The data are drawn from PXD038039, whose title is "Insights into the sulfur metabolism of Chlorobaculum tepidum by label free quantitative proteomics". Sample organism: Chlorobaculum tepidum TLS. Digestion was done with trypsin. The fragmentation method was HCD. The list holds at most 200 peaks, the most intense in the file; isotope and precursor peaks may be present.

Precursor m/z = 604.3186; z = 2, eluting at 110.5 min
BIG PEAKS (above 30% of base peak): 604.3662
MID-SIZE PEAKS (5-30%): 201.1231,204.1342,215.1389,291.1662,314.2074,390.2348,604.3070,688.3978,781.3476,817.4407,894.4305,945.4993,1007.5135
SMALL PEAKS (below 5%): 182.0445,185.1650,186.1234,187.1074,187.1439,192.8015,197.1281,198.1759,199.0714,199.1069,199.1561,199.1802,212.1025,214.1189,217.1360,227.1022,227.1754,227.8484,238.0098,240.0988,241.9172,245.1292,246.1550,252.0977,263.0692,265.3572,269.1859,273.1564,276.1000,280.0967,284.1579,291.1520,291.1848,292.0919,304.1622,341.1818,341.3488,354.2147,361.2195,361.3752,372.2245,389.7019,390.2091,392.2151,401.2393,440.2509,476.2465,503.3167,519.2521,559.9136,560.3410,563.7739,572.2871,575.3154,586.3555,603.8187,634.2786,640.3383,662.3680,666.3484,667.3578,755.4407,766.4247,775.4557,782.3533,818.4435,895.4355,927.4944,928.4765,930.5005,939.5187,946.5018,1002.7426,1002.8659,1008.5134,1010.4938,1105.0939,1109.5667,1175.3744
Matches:
- TVLLFDENTR (almost certain)
Modifications: none
Elemental formula: C53H86N14O18
Precursor error: -1.5 ppm
Matched intensity: 13%
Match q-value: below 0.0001
Peak labels: 390.21 y_3 | 519.25 y_4 | 634.28 y_5 | 781.35 y_6 | 894.43 y_7 | 1007.51 y_8 | 201.12 b_2 | 314.21 b_3 | 782.35 y_6 iso1 | 895.44 y_7 iso1 | 1008.51 y_8 iso1
Further peaks fit a co-eluting peptide: DM(+15.99)QELVDSVR (2+), giving 263.07 b_2 | 361.22 y_3 | 476.25 y_4 | 575.32 y_5 | 688.40 y_6 | 817.44 y_7 | 945.50 y_8